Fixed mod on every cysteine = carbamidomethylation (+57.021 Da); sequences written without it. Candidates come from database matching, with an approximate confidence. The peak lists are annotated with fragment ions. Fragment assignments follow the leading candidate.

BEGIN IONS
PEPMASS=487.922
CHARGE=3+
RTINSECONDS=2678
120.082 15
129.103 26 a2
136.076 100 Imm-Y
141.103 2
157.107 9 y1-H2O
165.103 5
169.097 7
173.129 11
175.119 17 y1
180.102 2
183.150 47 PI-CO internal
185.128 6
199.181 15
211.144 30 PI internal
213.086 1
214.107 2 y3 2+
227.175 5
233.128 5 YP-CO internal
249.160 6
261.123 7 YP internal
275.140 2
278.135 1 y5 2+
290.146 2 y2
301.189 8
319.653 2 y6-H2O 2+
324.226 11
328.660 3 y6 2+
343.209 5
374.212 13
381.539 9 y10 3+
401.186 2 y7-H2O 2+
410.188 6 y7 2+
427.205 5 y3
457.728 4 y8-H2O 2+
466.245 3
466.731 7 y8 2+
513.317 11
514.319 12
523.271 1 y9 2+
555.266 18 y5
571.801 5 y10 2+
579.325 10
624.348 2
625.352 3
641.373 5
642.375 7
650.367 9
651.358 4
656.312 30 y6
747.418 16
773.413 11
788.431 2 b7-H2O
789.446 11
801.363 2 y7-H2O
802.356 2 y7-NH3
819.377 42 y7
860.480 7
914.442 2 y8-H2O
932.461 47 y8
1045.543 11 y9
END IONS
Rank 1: GVYPILYTGAHDR, 0.99
PTMs: none
Calculated monoisotopic mass: 1460.7412 Da
Share of listed intensity explained: 67%
Bond coverage: 9 of 12
Protein match: Glycine dehydrogenase (decarboxylating) (gcvP, P62920)
Taxon: Brucella abortus
Looks chimeric with: LIPALYQR (2+), giving b2 227.175, b3 324.226, y3 466.245, y4 579.325, y5 650.367, y6 747.418

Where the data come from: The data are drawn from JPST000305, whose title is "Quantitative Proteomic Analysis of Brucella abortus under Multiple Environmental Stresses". The biological source of the sample is Brucella abortus. Recorded for this sample: strain: 104-M; material: cells. Digestion enzyme: trypsin. Which instrument? Q Exactive.